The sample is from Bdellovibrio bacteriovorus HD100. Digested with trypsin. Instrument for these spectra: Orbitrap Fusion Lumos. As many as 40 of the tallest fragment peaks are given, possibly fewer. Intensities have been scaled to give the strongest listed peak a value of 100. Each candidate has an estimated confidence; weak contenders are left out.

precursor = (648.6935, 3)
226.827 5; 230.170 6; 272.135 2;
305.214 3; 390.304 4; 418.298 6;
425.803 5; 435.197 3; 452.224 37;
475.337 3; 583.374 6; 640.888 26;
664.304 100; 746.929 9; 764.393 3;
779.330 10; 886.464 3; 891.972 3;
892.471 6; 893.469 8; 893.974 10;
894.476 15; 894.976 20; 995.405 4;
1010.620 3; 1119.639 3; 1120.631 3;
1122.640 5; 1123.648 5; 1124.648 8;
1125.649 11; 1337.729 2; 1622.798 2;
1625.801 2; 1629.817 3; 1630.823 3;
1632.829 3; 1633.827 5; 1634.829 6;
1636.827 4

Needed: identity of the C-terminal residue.
It is arginine (R).

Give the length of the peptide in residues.
11 amino acid residues.

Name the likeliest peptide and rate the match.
{"[TMTpro]-IK[TMTpro]VTDDPDYNR": "confident"}

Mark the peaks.
272.135: y2-NH3, 305.214: whole tag, 390.304: a1, 418.298: b1, 425.803: b2++, 435.197: y3-NH3, 452.224: y3, 475.337: b3++, 583.374: b5++, 640.888: b6++, 664.304: y5, 746.929: b8++, 779.330: y6, 995.405: y8

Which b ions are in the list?
b1, b2, b3, b5, b6 and b8.